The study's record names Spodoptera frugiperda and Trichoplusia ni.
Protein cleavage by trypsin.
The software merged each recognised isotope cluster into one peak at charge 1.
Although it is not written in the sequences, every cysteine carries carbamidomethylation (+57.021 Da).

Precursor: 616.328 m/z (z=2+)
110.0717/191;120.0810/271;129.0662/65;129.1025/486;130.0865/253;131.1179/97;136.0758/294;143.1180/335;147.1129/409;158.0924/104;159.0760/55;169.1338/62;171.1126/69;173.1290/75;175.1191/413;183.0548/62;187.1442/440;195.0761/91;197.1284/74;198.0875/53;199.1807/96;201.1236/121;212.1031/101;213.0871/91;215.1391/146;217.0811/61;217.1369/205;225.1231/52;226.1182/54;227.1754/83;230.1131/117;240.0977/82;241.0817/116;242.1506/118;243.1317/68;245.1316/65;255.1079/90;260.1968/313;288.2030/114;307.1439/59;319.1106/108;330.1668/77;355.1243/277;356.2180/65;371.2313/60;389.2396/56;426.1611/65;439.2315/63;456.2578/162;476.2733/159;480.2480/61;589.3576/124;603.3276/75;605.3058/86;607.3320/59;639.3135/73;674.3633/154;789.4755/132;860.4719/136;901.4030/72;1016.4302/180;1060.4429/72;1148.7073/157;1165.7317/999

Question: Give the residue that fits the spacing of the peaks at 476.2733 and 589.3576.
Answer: Subtraction gives 113.0843, which matches the residue mass of leucine or isoleucine (L/I) (113.0841).

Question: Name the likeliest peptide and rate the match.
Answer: QENASLLSEIK - 0.99

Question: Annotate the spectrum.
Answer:
129.1025  y1-H2O
147.1129  y1
260.1968  y2
355.1243  b3-NH3
130.0865  y1-NH3
476.2733  y4
789.4755  y7
589.3576  y5
230.1131  a2
241.0817  b2-NH3
240.0977  b2-H2O
330.1668  internal-LSE
426.1611  b4-NH3
371.2313  y3-H2O
607.3320  parent-H2O 2+
389.2396  y3

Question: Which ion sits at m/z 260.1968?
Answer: The ion at m/z 260.1968 is y2, corresponding to the last 2 residues (IK), charge 1+.

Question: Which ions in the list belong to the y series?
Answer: y1, y2, y3, y4, y5 and y7.